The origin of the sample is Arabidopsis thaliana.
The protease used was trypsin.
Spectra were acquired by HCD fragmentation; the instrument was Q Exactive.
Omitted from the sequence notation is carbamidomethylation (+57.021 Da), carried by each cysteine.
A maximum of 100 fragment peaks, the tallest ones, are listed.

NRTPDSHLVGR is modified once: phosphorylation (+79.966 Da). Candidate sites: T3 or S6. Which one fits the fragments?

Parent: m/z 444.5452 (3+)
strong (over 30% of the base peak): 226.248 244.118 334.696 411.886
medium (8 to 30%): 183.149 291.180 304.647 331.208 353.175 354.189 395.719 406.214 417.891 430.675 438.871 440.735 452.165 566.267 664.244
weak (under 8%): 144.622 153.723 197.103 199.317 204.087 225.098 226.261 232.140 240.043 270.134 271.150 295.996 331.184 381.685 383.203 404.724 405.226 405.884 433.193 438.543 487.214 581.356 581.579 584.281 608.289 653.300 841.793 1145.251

Evidence: y6^2+ at 334.696, y8^2+ at 440.735 and b3 at 452.165. Fits T3. Does not fit S6. The peptide is NRT(+79.97)PDSHLVGR; the site is T3.

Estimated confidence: 0.99
Explained peaks:
232.140,y2
331.208,y3
581.356,y5
291.180,y5^2+
334.696,y6^2+
440.735,y8^2+
271.150,b2
452.165,b3
664.244,b5
383.203,y7-H2O^2+
354.189,b3-H3PO4
566.267,b5-H3PO4
653.300,b6-H3PO4
411.886,prec-H3PO4^3+
438.543,prec-H2O^3+
438.871,prec-NH3^3+
197.103,int. SH-CO
225.098,int. SH